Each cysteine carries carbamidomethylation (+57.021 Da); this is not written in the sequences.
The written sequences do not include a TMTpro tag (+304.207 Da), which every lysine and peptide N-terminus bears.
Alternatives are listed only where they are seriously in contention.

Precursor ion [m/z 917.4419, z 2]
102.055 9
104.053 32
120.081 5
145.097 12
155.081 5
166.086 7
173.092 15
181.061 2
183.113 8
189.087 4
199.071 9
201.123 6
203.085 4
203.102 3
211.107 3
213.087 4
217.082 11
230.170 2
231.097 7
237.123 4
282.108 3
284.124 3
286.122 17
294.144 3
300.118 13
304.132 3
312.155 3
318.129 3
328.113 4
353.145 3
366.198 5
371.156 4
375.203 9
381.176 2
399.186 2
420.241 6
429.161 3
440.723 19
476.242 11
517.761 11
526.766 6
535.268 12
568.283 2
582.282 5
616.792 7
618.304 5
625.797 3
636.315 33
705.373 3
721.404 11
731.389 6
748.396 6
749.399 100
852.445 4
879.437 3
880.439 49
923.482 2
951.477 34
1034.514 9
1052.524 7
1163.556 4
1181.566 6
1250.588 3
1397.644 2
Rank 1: DDTIMATESEVTAF
Reliability: very strong
Error: +1.0 ppm | Share of listed intensity explained: 79% | Taxon: Homo sapiens | Specificity: one end was not made by the enzyme
Marked peaks: 749.40 [b4], 880.44 [b5], 951.48 [b6], 636.32 [b3], 104.05 [imm(M)], 286.12 [internal-MAT-H2O], 173.09 [internal-AT], 300.12 [internal-TES-H2O], 535.27 [b2], 145.10 [internal-AT-CO], 217.08 [internal-DT], 721.40 [a4], 199.07 [internal-DT-H2O], 102.06 [imm(E)], 1034.51 [b7-H2O], 183.11 [internal-VT-H2O], 166.09 [y1], 1052.52 [b7], 231.10 [internal-TE], 1181.57 [b8], 731.39 [b4-H2O], 201.12 [internal-VT], 420.24 [b1], 618.30 [b3-H2O], 155.08 [internal-AT-H2O], 120.08 [imm(F)], 237.12 [y2], 852.45 [a5], 189.09 [internal-DT-CO], 203.09 [internal-MA], 1163.56 [b8-H2O], 213.09 [internal-TE-H2O], 1250.59 [b9-H2O], 203.10 [internal-TE-CO], 318.13 [internal-TES], 304.13 [internal-MAT], 923.48 [a6], 1397.64 [b10]

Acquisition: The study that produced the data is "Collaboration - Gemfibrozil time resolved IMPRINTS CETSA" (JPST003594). Organism(s): Homo sapiens. Recorded for this sample: strain: PC3; fraction: 18. Proteins were subjected to digestion with trypsin. MS instrument: Q Exactive | fragmentation: HCD.